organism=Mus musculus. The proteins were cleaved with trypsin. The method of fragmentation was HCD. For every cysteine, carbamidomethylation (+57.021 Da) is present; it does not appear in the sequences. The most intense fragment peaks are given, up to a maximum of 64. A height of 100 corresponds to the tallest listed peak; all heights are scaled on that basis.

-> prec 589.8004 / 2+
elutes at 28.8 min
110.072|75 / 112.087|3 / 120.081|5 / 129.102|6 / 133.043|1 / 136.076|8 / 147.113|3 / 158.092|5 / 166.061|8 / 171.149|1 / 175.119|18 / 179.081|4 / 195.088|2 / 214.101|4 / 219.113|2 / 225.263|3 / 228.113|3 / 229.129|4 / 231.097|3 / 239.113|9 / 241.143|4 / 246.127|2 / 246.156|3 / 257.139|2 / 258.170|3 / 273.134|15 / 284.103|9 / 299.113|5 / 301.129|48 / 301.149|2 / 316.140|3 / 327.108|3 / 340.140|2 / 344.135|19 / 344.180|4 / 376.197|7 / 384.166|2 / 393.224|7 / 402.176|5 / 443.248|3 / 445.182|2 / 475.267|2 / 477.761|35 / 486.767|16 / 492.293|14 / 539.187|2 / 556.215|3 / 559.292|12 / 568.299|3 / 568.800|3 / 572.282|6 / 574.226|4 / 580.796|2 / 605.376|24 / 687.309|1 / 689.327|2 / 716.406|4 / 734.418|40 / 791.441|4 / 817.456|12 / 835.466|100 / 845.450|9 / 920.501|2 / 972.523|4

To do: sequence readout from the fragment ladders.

Precursor record: m/z 589.8004 | charge 2+ | neutral mass 1177.586 Da.

Beginning at water plus a proton (19.018), read the y ions from the C-terminus:
y1 175.119: +156.101 = R
y2 246.156: +71.037 = A
y3 393.224: +147.068 = F
y4 492.293: +99.069 = V
y5 605.376: +113.083 = L/I
y6 734.418: +129.042 = E
y7 835.466: +101.048 = T
y8 972.523: +137.057 = H
The last y ion falls 206.07 short of MH+, which corresponds to Y with the terminal +43.01

b fragments, read from the N-terminus, starting with one proton (1.007):
b(n) 344.135: +343.128 = an unread stretch
b(n) 445.182: +101.047 = T
b(n) 574.226: +129.044 = E
b(n) 687.309: +113.083 = L/I

[+43.0058]-YHTEIVFAR is the matched peptide, and its calculated mass is 1177.588 Da. The masses do not tell L from I, so that choice is not read from the ladders.

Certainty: good
Peaks accounted for: 110.07 (Imm-H) | 112.09 (Imm-R-NH3) | 120.08 (Imm-F) | 136.08 (Imm-Y) | 158.09 (y1-NH3) | 175.12 (y1) | 179.08 (a1) | 219.11 (internal-FA) | 229.13 (y2-NH3) | 231.10 (internal-TE) | 239.11 (internal-HT) | 246.16 (y2) | 316.14 (a2) | 344.14 (b2) | 344.18 (internal-TEI) | 376.20 (y3-NH3) | 393.22 (y3) | 443.25 (internal-TEIV) | 445.18 (b3) | 475.27 (y4-NH3) | 477.76 (y8-H2O++) | 486.77 (y8++) | 492.29 (y4) | 556.22 (b4-H2O) | 574.23 (b4) | 580.80 (prec-H2O++) | 605.38 (y5) | 687.31 (b5) | 716.41 (y6-H2O) | 734.42 (y6) | 817.46 (y7-H2O) | 835.47 (y7) | 972.52 (y8)